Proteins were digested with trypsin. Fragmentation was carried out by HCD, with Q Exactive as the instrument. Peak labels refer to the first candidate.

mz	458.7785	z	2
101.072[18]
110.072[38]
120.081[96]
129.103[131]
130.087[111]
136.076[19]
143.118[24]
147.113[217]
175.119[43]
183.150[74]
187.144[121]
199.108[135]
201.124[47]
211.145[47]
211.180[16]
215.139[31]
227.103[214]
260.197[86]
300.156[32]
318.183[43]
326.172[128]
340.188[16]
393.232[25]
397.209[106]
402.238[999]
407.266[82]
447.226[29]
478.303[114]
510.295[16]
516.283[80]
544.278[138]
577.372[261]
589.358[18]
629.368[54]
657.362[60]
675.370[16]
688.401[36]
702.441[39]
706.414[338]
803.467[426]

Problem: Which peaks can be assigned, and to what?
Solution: 147.113 -> y1 | 260.197 -> y2 | 407.266 -> y3 | 478.303 -> y4 | 577.372 -> y5 | 706.414 -> y6 | 803.467 -> y7 | 402.238 -> y7++ | 211.145 -> b2 | 340.188 -> b3 | 510.295 -> b5 | 657.362 -> b6 | 129.103 -> y1-H2O | 130.087 -> y1-NH3 | 688.401 -> y6-H2O | 393.232 -> y7-H2O++ | 183.150 -> a2 | 629.368 -> a6 | 199.108 -> int. PE-CO | 227.103 -> int. PE | 300.156 -> int. EVA | 318.183 -> int. VAF | 326.172 -> int. PEV | 397.209 -> int. PEVA | 447.226 -> int. EVAF | 544.278 -> int. PEVAF | 120.081 -> imm F

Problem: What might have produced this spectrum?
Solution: IPEVAFLK (firm, 98%)

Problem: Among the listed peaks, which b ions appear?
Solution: b2, b3, b5 and b6.

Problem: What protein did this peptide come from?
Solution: Nuclear RNA export factor 1 (NXF1, A0A8V0X1Y3, Gallus gallus), residues 732 to 739; it is shared, with other genes numbering 4.

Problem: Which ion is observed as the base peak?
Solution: That peak, m/z 402.238, is y7++: the last 7 residues (PEVAFLK), charge 2+.